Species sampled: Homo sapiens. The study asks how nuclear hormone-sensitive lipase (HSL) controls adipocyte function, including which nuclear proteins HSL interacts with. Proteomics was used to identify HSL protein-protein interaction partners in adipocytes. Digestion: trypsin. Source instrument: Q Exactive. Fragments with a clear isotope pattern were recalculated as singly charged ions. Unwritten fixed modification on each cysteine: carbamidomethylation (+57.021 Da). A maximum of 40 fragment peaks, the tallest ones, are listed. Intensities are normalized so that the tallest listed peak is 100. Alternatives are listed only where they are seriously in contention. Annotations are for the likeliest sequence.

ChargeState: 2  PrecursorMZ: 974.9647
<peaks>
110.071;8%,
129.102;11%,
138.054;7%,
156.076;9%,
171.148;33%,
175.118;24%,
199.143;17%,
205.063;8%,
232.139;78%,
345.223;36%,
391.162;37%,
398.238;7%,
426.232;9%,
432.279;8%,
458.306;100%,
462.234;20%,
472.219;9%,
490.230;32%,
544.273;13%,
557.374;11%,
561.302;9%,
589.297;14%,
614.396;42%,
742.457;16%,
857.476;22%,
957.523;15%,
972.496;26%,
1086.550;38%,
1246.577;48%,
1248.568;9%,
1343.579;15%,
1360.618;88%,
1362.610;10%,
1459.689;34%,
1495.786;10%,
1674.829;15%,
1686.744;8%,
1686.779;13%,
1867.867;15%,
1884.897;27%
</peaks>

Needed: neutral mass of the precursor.
1947.915 Da, where the mass equals 2 times (m/z − 1.00728).

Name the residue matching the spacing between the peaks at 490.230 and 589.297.
With a residue mass of 99.068, valine (V) matches the gap of 99.067.

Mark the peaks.
ion	m/z
y4	458.306
y12	1360.618
y2	232.139
y11	1246.577
y6	614.396
y10	1086.550
internal VSGM[Oxidation]	391.162
y3	345.223
y13	1459.689
a2	171.148
b5	490.230
y9	972.496
y1	175.118
y8	857.476
a5	462.234
b2	199.143
y7	742.457
b6	589.297
y16-CH4SO	1686.779
y5	557.374
b5-CH4SO	426.232
b5-H2O	472.219
a6	561.302
internal GM[Oxidation]	205.063
internal QGVL	398.238

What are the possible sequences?
VVSGM[Oxidation]VNCNDDQGVLLGR (very strong, 99%)